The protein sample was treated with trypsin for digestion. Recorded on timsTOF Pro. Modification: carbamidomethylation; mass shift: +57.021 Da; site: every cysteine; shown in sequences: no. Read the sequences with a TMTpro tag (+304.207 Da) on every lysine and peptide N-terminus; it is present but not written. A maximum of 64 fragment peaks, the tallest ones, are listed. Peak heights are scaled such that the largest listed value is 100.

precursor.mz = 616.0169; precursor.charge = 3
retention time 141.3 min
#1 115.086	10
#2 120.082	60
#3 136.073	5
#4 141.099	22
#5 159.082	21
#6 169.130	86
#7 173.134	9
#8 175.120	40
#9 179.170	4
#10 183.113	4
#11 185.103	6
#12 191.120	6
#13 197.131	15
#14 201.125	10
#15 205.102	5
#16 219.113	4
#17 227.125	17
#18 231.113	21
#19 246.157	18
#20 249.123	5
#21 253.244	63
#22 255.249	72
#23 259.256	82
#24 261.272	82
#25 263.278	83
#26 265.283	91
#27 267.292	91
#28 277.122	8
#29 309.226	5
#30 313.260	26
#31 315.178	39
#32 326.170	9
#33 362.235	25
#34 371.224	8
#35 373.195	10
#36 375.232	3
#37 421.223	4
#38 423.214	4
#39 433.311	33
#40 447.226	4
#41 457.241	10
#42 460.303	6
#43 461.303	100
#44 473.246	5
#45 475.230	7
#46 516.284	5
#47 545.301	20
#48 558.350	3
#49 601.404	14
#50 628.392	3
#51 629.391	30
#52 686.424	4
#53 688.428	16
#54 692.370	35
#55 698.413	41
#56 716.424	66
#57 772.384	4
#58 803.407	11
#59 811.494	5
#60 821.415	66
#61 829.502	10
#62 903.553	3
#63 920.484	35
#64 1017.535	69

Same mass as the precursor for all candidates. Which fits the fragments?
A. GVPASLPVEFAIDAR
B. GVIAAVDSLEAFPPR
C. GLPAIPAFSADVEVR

GVPASLPVEFAIDAR, option A. Matching b and y ions: 13 for A, 4 for B and 2 for C.

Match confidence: 0.99
Identified fragments: imm(F) at 120.082 | y1 at 175.120 | internal-SL-H2O at 183.113 | internal-SL at 201.125 | internal-FA at 219.113 | y2 at 246.157 | internal-PVE at 326.170 | b1 at 362.235 | a2 at 433.311 | internal-VEFA at 447.226 | y4-NH3 at 457.241 | b2 at 461.303 | y5 at 545.301 | b3 at 558.350 | b4 at 629.391 | a5 at 688.428 | y6 at 692.370 | b5-H2O at 698.413 | b5 at 716.424 | y7-H2O at 803.407 | b6-H2O at 811.494 | y7 at 821.415 | b6 at 829.502 | y8 at 920.484 | y9 at 1017.535